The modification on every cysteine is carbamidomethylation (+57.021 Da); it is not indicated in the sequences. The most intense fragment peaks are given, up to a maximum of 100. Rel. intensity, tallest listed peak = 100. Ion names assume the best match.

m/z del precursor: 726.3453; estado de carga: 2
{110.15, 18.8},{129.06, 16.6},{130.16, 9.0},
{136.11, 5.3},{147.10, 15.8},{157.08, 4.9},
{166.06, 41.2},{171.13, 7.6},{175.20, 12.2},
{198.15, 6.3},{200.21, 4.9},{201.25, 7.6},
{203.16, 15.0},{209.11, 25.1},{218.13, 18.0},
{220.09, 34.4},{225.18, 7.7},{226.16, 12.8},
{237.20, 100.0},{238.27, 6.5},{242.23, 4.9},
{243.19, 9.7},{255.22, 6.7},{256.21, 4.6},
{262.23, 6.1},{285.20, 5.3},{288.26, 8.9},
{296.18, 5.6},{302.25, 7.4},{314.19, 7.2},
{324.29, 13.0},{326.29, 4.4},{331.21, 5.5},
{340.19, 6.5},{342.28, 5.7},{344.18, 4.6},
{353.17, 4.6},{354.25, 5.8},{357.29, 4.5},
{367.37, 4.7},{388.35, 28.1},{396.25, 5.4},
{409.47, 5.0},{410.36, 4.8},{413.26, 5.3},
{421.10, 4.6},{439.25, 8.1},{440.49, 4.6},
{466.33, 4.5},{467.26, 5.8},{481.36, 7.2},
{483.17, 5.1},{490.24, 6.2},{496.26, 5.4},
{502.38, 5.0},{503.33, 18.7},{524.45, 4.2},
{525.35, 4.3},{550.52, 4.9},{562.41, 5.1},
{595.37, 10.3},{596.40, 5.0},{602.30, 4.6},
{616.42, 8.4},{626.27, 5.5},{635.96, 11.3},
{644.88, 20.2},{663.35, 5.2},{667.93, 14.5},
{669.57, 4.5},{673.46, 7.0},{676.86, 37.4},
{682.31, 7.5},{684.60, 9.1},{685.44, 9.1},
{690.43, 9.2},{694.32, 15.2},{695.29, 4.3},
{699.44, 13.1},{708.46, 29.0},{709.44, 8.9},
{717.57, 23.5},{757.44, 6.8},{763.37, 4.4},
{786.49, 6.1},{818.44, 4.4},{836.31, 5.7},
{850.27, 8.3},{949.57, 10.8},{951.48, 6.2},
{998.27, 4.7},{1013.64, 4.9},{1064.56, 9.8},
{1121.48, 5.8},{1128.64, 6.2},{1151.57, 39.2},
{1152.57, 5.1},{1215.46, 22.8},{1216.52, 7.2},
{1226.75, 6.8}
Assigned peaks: y1 147.10 | y2 218.13 | y3 331.21 | y4 388.35 | y5 503.33 | y6 616.42 | y7 763.37 | y8 850.27 | y9 1013.64 | y10 1128.64 | y11 1215.46 | y12^2 676.86 | b2 237.20 | b3 324.29 | b4 439.25 | b5 602.30 | b7 836.31 | b8 949.57 | b9 1064.56 | b10 1121.48 | y1-H2O 129.06 | y2-H2O 200.21 | y2-NH3 201.25 | y3-NH3 314.19 | y12-H2O^2 667.93 | b4-H2O 421.10 | b7-H2O 818.44 | a2 209.11 | a3 296.18 | prec-H2O^2 717.57 | imm. H 110.15 | imm. Y 136.11
Best match: VHSDYSM(+15.99)IDGLAK, probability 99%
Modified residues: oxidation on M7
Elemental formula: C62H98N16O22S
Intensity explained: 45%
Bond coverage: 12 of 12
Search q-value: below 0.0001
Observed mass: 1450.676 Da

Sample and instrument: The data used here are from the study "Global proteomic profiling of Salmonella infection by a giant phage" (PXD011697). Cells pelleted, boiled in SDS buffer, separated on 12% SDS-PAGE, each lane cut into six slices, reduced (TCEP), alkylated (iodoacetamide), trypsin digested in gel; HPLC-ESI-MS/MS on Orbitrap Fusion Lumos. The sample: organism: Salmonella enterica serovar Typhimurium; material: cells; medium: M9CA medium with glucose. The proteins had been digested by trypsin. Source instrument: Orbitrap Fusion Lumos. Fragments were measured at unit resolution, so match them within 0.5 m/z.